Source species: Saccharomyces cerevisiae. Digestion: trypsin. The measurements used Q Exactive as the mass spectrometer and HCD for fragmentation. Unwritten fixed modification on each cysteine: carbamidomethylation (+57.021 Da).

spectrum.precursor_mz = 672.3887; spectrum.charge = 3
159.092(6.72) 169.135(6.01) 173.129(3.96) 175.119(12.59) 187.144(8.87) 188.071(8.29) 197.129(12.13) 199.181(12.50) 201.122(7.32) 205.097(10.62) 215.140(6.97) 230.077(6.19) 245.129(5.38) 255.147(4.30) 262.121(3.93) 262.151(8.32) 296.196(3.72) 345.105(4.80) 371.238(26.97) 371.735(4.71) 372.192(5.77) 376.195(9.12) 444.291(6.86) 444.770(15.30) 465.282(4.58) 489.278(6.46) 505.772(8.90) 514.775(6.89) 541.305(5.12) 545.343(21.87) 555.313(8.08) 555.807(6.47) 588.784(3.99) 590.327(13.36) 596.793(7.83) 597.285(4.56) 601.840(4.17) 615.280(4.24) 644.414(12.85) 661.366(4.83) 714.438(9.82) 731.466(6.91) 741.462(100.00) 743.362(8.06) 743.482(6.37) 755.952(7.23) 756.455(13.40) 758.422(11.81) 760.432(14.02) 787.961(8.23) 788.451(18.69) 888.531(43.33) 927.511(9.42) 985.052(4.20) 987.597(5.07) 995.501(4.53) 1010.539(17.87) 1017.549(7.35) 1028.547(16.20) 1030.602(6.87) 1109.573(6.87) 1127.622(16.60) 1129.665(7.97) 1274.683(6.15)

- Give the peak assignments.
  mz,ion
169.135,internal PV-CO
173.129,internal TV-CO
175.119,y1
197.129,internal PV
201.122,internal TV
245.129,internal FP
371.238,y7^2+
372.192,b7^2+
444.291,y4
444.770,y8^2+
505.772,b10-H2O^2+
514.775,b10^2+
545.343,y5
555.313,b11-H2O^2+
644.414,y6
741.462,y7
888.531,y8
927.511,b9
987.597,y9
1010.539,b10-H2O
1028.547,b10
1127.622,b11
1274.683,b12

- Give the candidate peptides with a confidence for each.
  KIGPM[Oxidation]EAIATVFPVTGLVR
Match confidence: probable

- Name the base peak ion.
  m/z 741.462 is assigned as y7, that is, the last 7 residues (PVTGLVR), charge 1+.

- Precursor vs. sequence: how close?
  The expected m/z is 672.3834, making the error +7.8 ppm.

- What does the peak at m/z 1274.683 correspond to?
  Peak at m/z 1274.683, assigned b12: the first 12 residues (KIGPMEAIATVF), charge 1+.